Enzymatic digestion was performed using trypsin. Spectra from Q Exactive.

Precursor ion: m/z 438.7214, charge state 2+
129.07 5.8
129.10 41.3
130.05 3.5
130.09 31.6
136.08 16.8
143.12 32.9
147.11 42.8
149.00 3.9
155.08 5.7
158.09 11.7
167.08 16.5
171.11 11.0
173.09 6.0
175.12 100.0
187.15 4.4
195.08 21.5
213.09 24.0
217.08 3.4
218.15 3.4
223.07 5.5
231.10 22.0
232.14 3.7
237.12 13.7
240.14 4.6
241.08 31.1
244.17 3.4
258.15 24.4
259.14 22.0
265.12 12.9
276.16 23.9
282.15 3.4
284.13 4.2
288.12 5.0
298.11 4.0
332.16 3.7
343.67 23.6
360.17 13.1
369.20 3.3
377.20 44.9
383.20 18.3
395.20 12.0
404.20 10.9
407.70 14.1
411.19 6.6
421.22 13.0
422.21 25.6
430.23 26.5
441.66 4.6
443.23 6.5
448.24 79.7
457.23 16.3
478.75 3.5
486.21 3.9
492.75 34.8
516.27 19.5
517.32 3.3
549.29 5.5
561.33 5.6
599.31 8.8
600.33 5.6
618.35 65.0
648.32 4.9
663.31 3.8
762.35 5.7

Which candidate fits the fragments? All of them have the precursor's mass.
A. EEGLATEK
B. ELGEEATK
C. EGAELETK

Answer: A
Matched b and y ions by option: 6 for A, 2 for B and 2 for C.

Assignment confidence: confident, 99%
Labelled peaks:
129.10 → y1-H2O
130.09 → y1-NH3
147.11 → y1
231.10 → a2
241.08 → b2-H2O
258.15 → y2-H2O
276.16 → y2
288.12 → a3
298.11 → b3-H2O
377.20 → y3
411.19 → b4-H2O
430.23 → y4-H2O
448.24 → y4
561.33 → y5
618.35 → y6